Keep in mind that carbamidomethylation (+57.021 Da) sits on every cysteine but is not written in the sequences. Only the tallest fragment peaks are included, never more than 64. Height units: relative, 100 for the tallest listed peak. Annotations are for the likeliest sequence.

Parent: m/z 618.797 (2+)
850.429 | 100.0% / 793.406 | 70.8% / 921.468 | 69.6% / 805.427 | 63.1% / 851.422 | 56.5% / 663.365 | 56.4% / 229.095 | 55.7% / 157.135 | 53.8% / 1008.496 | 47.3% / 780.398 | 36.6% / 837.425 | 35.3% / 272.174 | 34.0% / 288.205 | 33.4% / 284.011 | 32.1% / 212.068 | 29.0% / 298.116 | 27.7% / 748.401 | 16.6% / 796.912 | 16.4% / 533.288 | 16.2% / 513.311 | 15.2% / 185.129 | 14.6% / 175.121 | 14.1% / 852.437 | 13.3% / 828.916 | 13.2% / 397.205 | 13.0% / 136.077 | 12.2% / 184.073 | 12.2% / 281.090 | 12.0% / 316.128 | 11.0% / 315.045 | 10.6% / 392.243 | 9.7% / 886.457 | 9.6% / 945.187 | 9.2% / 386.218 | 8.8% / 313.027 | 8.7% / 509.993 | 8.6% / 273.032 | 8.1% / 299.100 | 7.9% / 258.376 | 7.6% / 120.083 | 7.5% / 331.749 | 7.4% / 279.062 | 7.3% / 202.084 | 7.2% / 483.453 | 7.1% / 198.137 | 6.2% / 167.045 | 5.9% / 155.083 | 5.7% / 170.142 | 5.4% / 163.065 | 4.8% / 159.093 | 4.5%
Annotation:
- y1 +R, 175.121
- y2 +P, 272.174
- y3 +N, 386.218
- y4 +F, 533.288
- y6 +PY, 793.406
- y6++, 397.205
- y7 +G, 850.429
- y8 +A, 921.468
- y9 +S, 1008.496
- b2 +NN, 229.095
- b3 +S, 316.128
- b2-NH3, 212.068
- b3-H2O, 298.116
- b3-NH3, 299.100
- GP internal, 155.083
- NS-H2O internal, 184.073
- NS internal, 202.084
- immonium F, 120.083
- immonium Y, 136.077
Peptide: NNSAGPYFNPR
How sure: secure, 99%
Mods: none
Intensity explained: 48%
Taxon: Homo sapiens
Measured neutral mass: 1235.579 Da
Residues the ladder does not order: P6-Y7

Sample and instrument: The sample originates from Homo sapiens. Fragmentation was carried out by HCD.